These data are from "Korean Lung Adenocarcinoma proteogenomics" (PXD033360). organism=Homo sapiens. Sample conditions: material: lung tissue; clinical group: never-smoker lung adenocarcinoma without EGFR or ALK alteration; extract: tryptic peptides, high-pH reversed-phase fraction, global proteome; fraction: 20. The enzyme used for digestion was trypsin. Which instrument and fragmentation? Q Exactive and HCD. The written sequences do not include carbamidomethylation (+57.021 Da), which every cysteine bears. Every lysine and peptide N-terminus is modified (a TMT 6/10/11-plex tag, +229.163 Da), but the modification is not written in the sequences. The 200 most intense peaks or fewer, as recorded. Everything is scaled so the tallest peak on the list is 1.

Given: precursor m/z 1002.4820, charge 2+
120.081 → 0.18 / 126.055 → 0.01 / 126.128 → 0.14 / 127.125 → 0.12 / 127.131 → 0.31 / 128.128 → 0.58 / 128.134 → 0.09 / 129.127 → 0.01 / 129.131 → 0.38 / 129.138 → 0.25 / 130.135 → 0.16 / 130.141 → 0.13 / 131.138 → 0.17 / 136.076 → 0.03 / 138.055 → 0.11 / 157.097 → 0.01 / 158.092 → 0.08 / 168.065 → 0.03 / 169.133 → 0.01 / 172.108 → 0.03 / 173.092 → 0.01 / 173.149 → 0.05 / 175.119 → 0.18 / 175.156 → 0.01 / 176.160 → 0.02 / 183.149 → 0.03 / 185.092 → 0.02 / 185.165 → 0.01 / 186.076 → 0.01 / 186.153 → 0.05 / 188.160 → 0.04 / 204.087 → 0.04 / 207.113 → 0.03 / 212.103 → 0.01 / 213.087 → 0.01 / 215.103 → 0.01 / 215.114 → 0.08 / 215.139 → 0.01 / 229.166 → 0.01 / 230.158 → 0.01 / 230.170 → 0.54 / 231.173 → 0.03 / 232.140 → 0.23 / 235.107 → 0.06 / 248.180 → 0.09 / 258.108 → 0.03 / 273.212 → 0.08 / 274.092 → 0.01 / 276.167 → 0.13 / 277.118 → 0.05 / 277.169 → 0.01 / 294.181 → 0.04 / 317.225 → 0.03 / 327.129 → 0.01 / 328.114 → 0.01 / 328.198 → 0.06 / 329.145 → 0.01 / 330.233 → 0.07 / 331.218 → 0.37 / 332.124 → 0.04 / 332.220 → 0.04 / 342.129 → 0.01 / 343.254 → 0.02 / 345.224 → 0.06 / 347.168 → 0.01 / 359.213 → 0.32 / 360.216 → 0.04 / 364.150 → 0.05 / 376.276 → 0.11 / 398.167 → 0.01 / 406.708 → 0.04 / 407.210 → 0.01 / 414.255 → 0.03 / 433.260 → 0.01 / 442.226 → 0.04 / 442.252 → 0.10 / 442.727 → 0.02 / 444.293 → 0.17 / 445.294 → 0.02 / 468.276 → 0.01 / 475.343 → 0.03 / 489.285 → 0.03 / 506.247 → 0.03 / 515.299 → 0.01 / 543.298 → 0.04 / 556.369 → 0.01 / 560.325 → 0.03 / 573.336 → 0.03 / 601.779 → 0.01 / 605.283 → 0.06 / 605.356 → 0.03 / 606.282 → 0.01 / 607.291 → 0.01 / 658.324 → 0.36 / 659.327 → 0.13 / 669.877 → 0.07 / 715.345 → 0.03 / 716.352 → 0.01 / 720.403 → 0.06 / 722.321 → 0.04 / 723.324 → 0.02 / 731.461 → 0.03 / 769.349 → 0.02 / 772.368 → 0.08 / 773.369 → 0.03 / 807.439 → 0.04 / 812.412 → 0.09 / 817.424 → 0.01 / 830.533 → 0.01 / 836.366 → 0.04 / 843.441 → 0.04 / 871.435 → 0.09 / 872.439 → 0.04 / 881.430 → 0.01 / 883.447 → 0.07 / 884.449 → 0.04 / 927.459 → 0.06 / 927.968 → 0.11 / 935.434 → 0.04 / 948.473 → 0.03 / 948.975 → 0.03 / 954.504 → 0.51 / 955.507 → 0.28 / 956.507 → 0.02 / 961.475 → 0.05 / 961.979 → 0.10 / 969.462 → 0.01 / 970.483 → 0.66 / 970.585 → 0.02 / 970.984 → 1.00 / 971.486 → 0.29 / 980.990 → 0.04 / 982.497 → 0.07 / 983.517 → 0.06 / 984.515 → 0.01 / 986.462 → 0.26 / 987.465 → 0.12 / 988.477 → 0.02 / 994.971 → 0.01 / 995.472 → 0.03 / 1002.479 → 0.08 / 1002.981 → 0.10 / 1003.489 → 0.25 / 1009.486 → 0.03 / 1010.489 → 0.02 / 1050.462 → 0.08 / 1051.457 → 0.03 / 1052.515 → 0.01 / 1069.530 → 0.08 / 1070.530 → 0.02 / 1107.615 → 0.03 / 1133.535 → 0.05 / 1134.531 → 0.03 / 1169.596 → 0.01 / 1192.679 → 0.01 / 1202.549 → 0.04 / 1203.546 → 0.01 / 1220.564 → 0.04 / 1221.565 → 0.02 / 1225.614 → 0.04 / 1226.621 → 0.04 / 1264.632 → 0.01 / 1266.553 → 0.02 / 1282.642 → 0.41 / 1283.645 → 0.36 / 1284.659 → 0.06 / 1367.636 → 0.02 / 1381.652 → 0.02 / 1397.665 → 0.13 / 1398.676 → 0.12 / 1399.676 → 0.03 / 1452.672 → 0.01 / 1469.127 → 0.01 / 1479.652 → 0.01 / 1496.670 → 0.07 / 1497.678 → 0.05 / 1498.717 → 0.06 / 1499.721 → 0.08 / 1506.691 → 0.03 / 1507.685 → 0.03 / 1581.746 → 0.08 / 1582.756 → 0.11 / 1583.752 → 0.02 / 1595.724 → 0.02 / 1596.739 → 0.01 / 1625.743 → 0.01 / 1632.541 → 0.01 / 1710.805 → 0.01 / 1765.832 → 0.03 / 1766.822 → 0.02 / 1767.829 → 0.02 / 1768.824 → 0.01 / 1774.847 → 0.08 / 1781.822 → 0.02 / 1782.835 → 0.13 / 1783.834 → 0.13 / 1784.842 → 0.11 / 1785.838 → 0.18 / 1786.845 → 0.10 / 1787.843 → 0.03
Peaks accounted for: 175.119 y1 +R; 232.140 y2 +G; 345.224 y3 +I; 444.293 y4 +V; 573.336 y5 +E; 720.403 y6 +F; 807.439 y7 +S; 954.504 y8 +F; 1069.530 y9 +D; 1225.614 y11 +GV; 1282.642 y12 +G; 1397.665 y13 +D; 1498.717 y14 +T; 359.213 b1 +E; 506.247 b2 +M[Oxidation]; 722.321 b4 +TD; 836.366 b6 +GG; 935.434 b7 +V; 1050.462 b8 +D; 158.092 y1-17; 215.114 y2-17; 328.198 y3-17; 1264.632 y12-18; 1581.746 y15-64; 442.252 b2-64; 543.298 b3-64; 658.324 b4-64; 715.345 b5-64; 772.368 b6-64; 871.435 b7-64; 986.462 b8-64; 1133.535 b9-64; 1220.564 b10-64; 1266.553 b10-18; 1367.636 b11-64; 1496.670 b12-64; 331.218 a1; 970.483 parent-64^2+; 1002.479 parent^2+; 329.145 int(DGGV); 364.150 int(SFE); 120.081 imm. F; 230.170 cleaved tag; 126.128 reporter; 127.125 reporter; 127.131 reporter; 128.128 reporter; 128.134 reporter; 129.127 reporter; 129.131 reporter; 129.138 reporter; 130.135 reporter; 130.141 reporter; 131.138 reporter; 231.173 cleaved tag 13C; 332.220 a1 13C; 360.216 b1 13C; 445.294 y4 13C; 659.327 b4-64 13C; 716.352 b5-64 13C; 723.324 b4 13C; 773.369 b6-64 13C; 872.439 b7-64 13C; 955.507 y8 13C; 956.507 y8 13C2; 970.984 parent-64^2+ 13C; 971.486 parent-64^2+ 13C2; 987.465 b8-64 13C; 988.477 b8-64 13C2; 1002.981 parent^2+ 13C; 1003.489 parent^2+ 13C2; 1051.457 b8 13C; 1070.530 y9 13C; 1134.531 b9-64 13C; 1221.565 b10-64 13C; 1226.621 y11 13C; 1283.645 y12 13C; 1284.659 y12 13C2; 1398.676 y13 13C; 1399.676 y13 13C2; 1497.678 b12-64 13C; 1499.721 y14 13C; 1582.756 y15-64 13C; 1583.752 y15-64 13C2
Candidate peptides:
1. EM[Oxidation]TDGGVDFSFEVIGR (confidence 99%)
Mods: oxidation on M2
Molecular formula: C84[13C]4H135N20[15N]O30S
Calculated monoisotopic mass: 2002.9509 Da
Precursor error: -0.7 ppm
Share of listed intensity explained: 74%
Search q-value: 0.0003